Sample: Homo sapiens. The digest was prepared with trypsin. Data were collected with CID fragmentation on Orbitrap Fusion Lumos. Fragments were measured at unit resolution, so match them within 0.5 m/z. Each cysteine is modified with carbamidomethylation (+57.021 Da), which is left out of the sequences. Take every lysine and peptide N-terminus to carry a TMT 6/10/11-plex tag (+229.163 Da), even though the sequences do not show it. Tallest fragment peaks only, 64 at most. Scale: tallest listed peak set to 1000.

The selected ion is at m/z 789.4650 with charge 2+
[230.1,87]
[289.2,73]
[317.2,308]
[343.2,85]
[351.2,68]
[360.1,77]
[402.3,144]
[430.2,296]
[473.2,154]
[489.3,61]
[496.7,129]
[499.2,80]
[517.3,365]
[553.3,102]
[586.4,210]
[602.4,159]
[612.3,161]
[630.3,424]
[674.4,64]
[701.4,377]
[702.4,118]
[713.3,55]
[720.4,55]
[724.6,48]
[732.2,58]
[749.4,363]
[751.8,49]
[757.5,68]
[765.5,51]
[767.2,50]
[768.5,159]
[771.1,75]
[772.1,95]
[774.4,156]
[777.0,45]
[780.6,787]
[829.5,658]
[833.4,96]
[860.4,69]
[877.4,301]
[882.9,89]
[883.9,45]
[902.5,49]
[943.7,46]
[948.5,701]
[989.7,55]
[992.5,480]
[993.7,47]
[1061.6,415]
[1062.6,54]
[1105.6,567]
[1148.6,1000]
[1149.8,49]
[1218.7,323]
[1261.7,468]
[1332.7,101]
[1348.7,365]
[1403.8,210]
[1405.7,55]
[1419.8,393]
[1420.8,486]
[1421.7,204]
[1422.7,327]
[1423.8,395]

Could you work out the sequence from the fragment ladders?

The neutral mass calculated from the precursor m/z 789.4650 and charge 2+ is 1576.915 Da.

y ladder, read from the C-terminal end, beginning with water plus a proton (19.018):
y ion 360.1: +341.1 = an open gap
y ion 473.2: +113.1 = L/I
y ion 586.4: +113.2 = L/I
y ion 749.4: +163.0 = Y
y ion 877.4: +128.0 = Q
y ion 948.5: +71.1 = A
y ion 1061.6: +113.1 = L/I
y ion 1148.6: +87.0 = S
y ion 1261.7: +113.1 = L/I
Whole peptide (MH+) minus the last y ion: 316.2 = S with the terminal +229.16

b fragments, read from the N-terminus, starting with one proton (1.007):
b1 317.2: +316.2 = S with the terminal +229.16
b2 430.2: +113.0 = L/I
b3 517.3: +87.1 = S
b4 630.3: +113.0 = L/I
b5 701.4: +71.1 = A
b6 829.5: +128.1 = Q
b7 992.5: +163.0 = Y
b8 1105.6: +113.1 = L/I
b9 1218.7: +113.1 = L/I
b10 1332.7: +114.0 = N
b11 1403.8: +71.1 = A
MH+ - H2O - last b ion: 156.1 = R

Assigned peptide SISLAQYLINAR, theoretical mass 1576.914 Da. Note that the steps do not separate L from I.

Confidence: very high, 99%
Labelled peaks: 289.2 -> a1 | 317.2 -> b1 | 343.2 -> y3-NH3 | 360.1 -> y3 | 402.3 -> a2 | 430.2 -> b2 | 473.2 -> y4 | 489.3 -> a3 | 499.2 -> b3-H2O | 517.3 -> b3 | 586.4 -> y5 | 602.4 -> a4 | 612.3 -> b4-H2O | 630.3 -> b4 | 701.4 -> b5 | 702.4 -> b5 M+1 | 749.4 -> y6 | 780.6 -> p-H2O(2+) | 829.5 -> b6 | 860.4 -> y7-NH3 | 877.4 -> y7 | 948.5 -> y8 | 992.5 -> b7 | 993.7 -> b7 M+1 | 1061.6 -> y9 | 1062.6 -> y9 M+1 | 1105.6 -> b8 | 1148.6 -> y10 | 1149.8 -> y10 M+1 | 1218.7 -> b9 | 1261.7 -> y11 | 1332.7 -> b10 | 1403.8 -> b11